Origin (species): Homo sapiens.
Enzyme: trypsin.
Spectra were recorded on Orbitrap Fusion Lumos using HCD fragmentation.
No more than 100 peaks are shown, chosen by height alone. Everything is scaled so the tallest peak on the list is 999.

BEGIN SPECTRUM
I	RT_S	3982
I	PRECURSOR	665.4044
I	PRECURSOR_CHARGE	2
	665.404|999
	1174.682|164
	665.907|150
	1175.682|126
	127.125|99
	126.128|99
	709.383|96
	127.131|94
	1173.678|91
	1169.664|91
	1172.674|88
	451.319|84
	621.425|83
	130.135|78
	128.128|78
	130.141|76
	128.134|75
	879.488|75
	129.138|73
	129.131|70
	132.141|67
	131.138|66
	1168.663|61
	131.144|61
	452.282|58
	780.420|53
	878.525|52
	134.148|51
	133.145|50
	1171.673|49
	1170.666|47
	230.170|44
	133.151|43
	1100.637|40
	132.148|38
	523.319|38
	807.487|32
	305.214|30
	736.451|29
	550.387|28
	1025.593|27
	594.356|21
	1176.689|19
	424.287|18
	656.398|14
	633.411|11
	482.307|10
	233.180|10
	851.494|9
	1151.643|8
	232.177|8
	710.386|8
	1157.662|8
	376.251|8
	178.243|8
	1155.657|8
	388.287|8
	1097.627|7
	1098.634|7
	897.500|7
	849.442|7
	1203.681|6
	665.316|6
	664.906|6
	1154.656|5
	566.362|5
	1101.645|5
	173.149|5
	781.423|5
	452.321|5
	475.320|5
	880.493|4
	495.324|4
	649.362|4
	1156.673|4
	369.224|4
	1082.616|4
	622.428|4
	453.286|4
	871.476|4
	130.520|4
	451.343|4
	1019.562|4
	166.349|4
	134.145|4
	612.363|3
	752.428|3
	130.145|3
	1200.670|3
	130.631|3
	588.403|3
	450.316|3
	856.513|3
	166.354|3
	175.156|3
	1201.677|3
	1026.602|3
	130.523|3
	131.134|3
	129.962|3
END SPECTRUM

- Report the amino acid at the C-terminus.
  Lysine, K.

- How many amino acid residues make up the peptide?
  Residue count: 7.

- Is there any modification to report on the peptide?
  Yes - a TMTpro tag on the N-terminus and a TMTpro tag on K7.

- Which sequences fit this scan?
  (+304.21)-FAADAVK(+304.21) [firm]

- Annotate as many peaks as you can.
  451.319: y1 | 550.387: y2 | 621.425: y3 | 736.451: y4 | 807.487: y5 | 878.525: y6 | 452.282: b1 | 523.319: b2 | 594.356: b3 | 709.383: b4 | 780.420: b5 | 879.488: b6 | 424.287: a1 | 495.324: a2 | 566.362: a3 | 752.428: a5 | 851.494: a6 | 656.398: p-H2O++ | 665.404: p++ | 305.214: cleaved tag | 126.128: reporter ion | 127.125: reporter ion | 127.131: reporter ion | 128.128: reporter ion | 128.134: reporter ion | 129.131: reporter ion | 129.138: reporter ion | 130.135: reporter ion | 130.141: reporter ion | 130.145: reporter ion | 131.134: reporter ion | 131.138: reporter ion | 131.144: reporter ion | 132.141: reporter ion | 132.148: reporter ion | 133.145: reporter ion | 133.151: reporter ion | 134.145: reporter ion | 134.148: reporter ion | 452.321: y1 iso1 | 453.286: b1 iso1 | 622.428: y3 iso1 | 665.907: p++ iso1 | 710.386: b4 iso1 | 781.423: b5 iso1 | 880.493: b6 iso1

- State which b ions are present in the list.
  b1, b2, b3, b4, b5 and b6.